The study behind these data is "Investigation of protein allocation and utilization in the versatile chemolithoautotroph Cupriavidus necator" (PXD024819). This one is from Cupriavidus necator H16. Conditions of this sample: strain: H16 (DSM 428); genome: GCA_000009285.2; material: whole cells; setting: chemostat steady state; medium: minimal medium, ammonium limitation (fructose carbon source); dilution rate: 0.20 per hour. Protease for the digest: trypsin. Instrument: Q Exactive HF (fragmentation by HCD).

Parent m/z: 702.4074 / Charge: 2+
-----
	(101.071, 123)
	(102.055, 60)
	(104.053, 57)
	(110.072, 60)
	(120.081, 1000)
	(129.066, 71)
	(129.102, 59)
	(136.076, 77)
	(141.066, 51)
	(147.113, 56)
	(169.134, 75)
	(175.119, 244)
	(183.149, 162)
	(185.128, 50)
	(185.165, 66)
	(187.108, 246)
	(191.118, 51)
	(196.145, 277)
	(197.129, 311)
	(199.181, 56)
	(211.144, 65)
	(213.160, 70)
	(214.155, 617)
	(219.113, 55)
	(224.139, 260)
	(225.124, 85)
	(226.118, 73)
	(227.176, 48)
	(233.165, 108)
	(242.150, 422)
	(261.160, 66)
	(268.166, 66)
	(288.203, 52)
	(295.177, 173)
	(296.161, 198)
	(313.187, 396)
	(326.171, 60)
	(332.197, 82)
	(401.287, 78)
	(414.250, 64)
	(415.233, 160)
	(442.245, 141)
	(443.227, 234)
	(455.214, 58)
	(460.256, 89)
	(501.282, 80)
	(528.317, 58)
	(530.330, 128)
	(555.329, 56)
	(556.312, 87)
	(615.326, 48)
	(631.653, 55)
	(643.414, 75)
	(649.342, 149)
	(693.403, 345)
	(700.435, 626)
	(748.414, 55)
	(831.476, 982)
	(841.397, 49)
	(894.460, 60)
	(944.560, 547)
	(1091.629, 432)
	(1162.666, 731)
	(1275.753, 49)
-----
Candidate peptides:
#1 QLAFIMGIELLR | 0.99
Formula: C65H110N16O16S
Calculated mass: 1402.8006 Da
Intensity explained: 77%
Cleavages seen: 11 of 11
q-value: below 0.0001
Protein's organism: Cupriavidus necator
Observed mass: 1402.800 Da
Residues the ladder does not order: none
Fragment matches:
| m/z | ion |
|---|---|
| 101.071 | a1 |
| 102.055 | immonium E |
| 104.053 | immonium M |
| 120.081 | immonium F |
| 175.119 | y1 |
| 185.128 | LA internal |
| 191.118 | AF-CO internal |
| 199.181 | LL-CO internal |
| 214.155 | a2 |
| 219.113 | AF internal |
| 224.139 | b2-H2O |
| 225.124 | b2-NH3 |
| 227.176 | LL internal |
| 233.165 | FI-CO internal |
| 242.150 | b2 |
| 261.160 | FI internal |
| 288.203 | y2 |
| 295.177 | b3-H2O |
| 296.161 | b3-NH3 |
| 313.187 | b3 |
| 332.197 | LAF internal |
| 401.287 | y3 |
| 442.245 | b4-H2O |
| 443.227 | b4-NH3 |
| 460.256 | b4 |
| 530.330 | y4 |
| 555.329 | b5-H2O |
| 556.312 | b5-NH3 |
| 643.414 | y5 |
| 693.403 | prec-H2O++ |
| 700.435 | y6 |
| 831.476 | y7 |
| 944.560 | y8 |
| 1091.629 | y9 |
| 1162.666 | y10 |
| 1275.753 | y11 |